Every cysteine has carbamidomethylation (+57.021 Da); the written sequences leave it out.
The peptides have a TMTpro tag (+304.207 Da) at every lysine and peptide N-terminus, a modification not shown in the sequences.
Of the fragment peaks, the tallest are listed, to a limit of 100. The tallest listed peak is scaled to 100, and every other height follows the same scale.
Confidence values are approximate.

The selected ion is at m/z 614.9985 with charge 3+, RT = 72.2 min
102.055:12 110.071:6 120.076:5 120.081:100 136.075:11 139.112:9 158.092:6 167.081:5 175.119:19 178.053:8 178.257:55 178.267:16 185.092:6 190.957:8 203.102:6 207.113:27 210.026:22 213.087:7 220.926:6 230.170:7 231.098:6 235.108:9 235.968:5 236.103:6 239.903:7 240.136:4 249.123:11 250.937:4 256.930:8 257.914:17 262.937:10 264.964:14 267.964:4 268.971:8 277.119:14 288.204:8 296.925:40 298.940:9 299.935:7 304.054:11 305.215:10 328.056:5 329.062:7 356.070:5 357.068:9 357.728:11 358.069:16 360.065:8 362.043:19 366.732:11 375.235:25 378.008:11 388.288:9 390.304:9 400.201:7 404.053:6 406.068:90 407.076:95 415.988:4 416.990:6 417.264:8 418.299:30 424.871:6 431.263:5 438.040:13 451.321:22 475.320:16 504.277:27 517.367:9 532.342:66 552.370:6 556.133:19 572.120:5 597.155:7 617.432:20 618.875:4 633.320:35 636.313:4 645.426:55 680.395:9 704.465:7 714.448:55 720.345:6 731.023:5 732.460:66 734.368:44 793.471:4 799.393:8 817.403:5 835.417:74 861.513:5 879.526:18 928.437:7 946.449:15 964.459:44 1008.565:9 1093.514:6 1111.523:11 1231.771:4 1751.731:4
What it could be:
* IGGLSFETTEESLR - confident, 99%
Mods: only the fixed ones
Molecular formula: C74[13C]7H132N18[15N]2O28
Calculated mass: 1841.9695 Da
Mass error: +2.2 ppm
Cleavages seen: 13 of 13
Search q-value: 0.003
Residues the ladder does not order: none
Assignments: 102.055 [immonium E], 120.081 [immonium F], 158.092 [y1-NH3], 175.119 [y1], 185.092 [int TT-H2O], 203.102 [int TT], 207.113 [int SF-CO], 213.087 [int ET-H2O], 231.098 [int ET], 235.108 [int SF], 249.123 [int FE-CO], 277.119 [int FE], 288.204 [y2], 305.215 [intact tag], 375.235 [y3], 390.304 [a1], 418.299 [b1], 475.320 [b2], 504.277 [y4], 532.342 [b3], 617.432 [a4], 633.320 [y5], 645.426 [b4], 704.465 [a5], 714.448 [b5-H2O], 732.460 [b5], 734.368 [y6], 817.403 [y7-H2O], 835.417 [y7], 861.513 [b6-H2O], 879.526 [b6], 946.449 [y8-H2O], 964.459 [y8], 1008.565 [b7], 1093.514 [y9-H2O], 1111.523 [y9]

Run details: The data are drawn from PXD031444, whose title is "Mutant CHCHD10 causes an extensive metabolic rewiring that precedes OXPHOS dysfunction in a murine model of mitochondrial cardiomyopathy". The sample originates from Mus musculus. The protein sample was treated with trypsin for digestion. Setup: Orbitrap Fusion Lumos, HCD.